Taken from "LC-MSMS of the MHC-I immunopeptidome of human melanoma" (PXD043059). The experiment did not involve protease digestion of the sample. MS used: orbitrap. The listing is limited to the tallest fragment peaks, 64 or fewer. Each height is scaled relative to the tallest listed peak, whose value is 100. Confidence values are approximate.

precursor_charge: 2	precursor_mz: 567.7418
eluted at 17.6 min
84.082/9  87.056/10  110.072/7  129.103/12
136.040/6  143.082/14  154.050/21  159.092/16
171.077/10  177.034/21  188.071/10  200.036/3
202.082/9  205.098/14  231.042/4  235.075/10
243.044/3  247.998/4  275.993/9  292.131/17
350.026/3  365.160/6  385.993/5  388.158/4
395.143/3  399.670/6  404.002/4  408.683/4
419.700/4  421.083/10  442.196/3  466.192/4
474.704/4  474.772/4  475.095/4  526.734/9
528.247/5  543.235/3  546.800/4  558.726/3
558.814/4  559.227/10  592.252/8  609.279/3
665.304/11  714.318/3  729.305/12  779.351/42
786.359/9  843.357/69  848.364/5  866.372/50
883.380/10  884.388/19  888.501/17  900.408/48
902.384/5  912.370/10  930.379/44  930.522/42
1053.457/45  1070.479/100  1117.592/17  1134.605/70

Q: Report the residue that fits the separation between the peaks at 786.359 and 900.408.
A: They sit 114.049 apart, and that matches asparagine (N) (residue mass 114.043).

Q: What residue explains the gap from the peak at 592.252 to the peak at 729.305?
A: Observed difference: 137.053. Matching residue: histidine (H). Residue mass: 137.059.

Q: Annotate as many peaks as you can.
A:
mz,ion
205.098,y(1) +W
292.131,y(2) +S
543.235,y(4) +HN
786.359,y(6) +SR
900.408,y(7) +N
235.075,b(2) +SM(ox)
592.252,b(5) +NSR
729.305,b(6) +H
365.160,b(6)^2+
843.357,b(7) +N
930.379,b(8) +S
388.158,y(3)-H2O
883.380,y(7)-NH3
442.196,y(7)-NH3^2+
171.077,b(2)-CH4SO
779.351,b(7)-CH4SO
912.370,b(8)-H2O
558.726,parent-H2O^2+
559.227,parent-NH3^2+
87.056,immonium N
110.072,immonium H
159.092,immonium W

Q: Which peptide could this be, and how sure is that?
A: SM(ox)NSRHNSW - 0.99

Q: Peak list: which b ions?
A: b2, b5, b6, b7 and b8.